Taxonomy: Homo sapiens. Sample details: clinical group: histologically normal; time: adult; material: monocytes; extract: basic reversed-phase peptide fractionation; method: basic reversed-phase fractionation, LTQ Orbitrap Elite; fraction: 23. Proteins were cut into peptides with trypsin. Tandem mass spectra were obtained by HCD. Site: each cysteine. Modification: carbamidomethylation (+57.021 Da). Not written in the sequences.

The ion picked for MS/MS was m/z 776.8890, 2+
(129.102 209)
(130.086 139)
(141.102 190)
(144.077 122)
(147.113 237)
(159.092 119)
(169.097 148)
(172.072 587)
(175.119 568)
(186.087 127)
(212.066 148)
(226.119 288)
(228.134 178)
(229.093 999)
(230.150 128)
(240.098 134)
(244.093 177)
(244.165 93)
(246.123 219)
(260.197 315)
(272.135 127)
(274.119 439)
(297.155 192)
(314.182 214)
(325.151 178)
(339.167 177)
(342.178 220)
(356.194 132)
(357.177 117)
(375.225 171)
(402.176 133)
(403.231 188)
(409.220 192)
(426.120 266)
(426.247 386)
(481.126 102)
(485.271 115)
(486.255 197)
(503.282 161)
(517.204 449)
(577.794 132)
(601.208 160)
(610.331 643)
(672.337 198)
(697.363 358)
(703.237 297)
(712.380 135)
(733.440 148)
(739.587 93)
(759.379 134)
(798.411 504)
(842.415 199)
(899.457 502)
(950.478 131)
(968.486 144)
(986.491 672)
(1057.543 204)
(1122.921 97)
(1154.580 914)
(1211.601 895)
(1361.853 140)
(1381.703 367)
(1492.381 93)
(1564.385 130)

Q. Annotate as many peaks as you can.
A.
  175.119 y1
  426.247 y4
  610.331 y6
  697.363 y7
  798.411 y8
  899.457 y9
  986.491 y10
  1154.580 y12
  577.794 y12^2+
  1211.601 y13
  1381.703 y15
  172.072 b1
  229.093 b2
  342.178 b3
  409.220 y4-NH3
  968.486 y10-H2O
  212.066 b2-NH3
  325.151 b3-NH3
  144.077 a1
  314.182 a3
  141.102 PA-CO internal
  169.097 PA internal
  226.119 GPA internal
  228.134 GLG internal
  339.167 PSPG internal
  357.177 PAST internal

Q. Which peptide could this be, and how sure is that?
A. [Carbamyl]-QGLGPASTTSPSPGPR (0.99)

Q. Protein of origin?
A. Rho GTPase-activating protein 4 (ARHGAP4, P98171), residues 890 to 905.

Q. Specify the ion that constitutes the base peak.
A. m/z 229.093 corresponds to b2, i.e. the first 2 residues (QG), charge 1+.